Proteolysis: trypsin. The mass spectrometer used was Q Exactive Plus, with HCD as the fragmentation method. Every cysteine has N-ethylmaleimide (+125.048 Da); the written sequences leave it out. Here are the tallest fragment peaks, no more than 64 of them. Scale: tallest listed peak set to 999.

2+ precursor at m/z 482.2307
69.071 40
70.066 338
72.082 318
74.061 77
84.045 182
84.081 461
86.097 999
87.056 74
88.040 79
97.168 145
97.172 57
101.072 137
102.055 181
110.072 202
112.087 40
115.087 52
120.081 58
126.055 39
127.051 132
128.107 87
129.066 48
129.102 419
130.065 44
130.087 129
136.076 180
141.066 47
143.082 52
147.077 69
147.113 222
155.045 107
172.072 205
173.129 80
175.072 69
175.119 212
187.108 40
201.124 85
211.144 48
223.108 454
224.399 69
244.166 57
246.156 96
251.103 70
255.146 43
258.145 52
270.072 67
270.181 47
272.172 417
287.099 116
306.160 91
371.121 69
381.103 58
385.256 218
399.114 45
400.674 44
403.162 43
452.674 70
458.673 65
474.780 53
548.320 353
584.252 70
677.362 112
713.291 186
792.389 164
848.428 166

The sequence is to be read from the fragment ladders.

The precursor m/z of 482.2307 at charge 2+ translates to a neutral mass of 962.447 Da.

y series read C-terminus first; origin at water plus a proton (19.018):
y1 175.119: +156.101 = R
y2 272.172: +97.053 = P
y3 385.256: +113.084 = L/I
y4 548.320: +163.064 = Y
y5 677.362: +129.042 = E
y6 792.389: +115.027 = D
Beyond the last y ion, up to the whole peptide (MH+): 171.07 = maybe G + N; order not shown

b ladder, starting at 1.007 for a proton, read from the N-terminus:
b2 172.072: +171.065 = maybe G + N; order not shown
b3 287.099: +115.027 = D

What the steps support is (171.065 Da)DEYLPR; they leave the rest open. Each L may be isoleucine.

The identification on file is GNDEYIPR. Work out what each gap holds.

The gap of 171.065 is GN, calculated 171.064.
Its calculated mass is 962.446 Da, and the precursor gives 962.447.

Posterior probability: 0.99
Marked peaks: P immonium at 70.066 | E-H2O immonium at 84.045 | L/I immonium at 86.097 | N immonium at 87.056 | D immonium at 88.040 | E immonium at 102.055 | R-NH3 immonium at 112.087 | Y immonium at 136.076 | b2-NH3 at 155.045 | b2 at 172.072 | y1 at 175.119 | y2-NH3 at 255.146 | b3-NH3 at 270.072 | y2 at 272.172 | b3 at 287.099 | y3 at 385.256 | b4-NH3 at 399.114 | y4 at 548.320 | y5 at 677.362 | y6 at 792.389